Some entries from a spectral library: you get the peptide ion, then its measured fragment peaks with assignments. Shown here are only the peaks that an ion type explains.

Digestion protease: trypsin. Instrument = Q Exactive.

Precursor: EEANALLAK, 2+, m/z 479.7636
101.107	5	immonium K
102.055	56	a1
129.102	100	y1-18
130.086	60	y1-17
147.112	86	y1
200.139	9	y2-18
201.123	19	y2-17
218.149	87	y2
231.097	52	a2
241.080	44	b2-18
257.122	56	int ANA
259.092	5	b2
298.211	14	int ALL
299.170	34	int NAL
312.117	8	b3-18
331.234	67	y3
342.210	6	y7-17(2+)
370.207	21	int ANAL
412.254	7	int NALL
426.161	10	b4-18
444.315	24	y4
497.197	46	b5-18
515.353	38	y5
612.374	10	y6-17
629.395	15	y6
700.432	32	y7
829.472	18	y8
Assignment confidence: 99%

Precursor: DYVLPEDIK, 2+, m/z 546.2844
102.055	1	immonium E
129.102	9	y1-18
130.086	6	y1-17
136.075	29	immonium Y
147.112	11	y1
185.165	5	int VL-28
199.107	3	int PE-28
211.143	1	int LP
213.159	1	int VL
227.103	7	int PE
251.102	100	a2
260.196	13	y2
261.087	1	b2-18
279.097	40	b2
342.129	49	int PED
375.222	9	y3
378.163	4	b3
455.212	15	int LPED
486.253	2	y4-18
504.266	2	y4
601.317	41	y5
714.400	11	y6
813.466	6	y7
Assignment confidence: 99%

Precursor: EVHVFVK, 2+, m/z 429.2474
102.055	13	a1
110.071	100	immonium H
120.081	39	immonium F
129.102	91	y1-18
130.086	72	y1-17
147.112	80	y1
201.123	52	a2
209.139	33	int VH-28
211.107	2	b2-18
237.134	44	int VH
246.181	26	y2
247.142	13	int VF
348.164	73	b3-18
366.179	49	b3
384.201	17	int HVF
393.248	31	y3
437.247	3	a4
447.232	49	b4-18
465.244	15	b4
483.269	9	int VHVF
492.317	20	y4
594.301	9	b5-18
612.310	5	b5
629.377	43	y5
Assignment confidence: 99%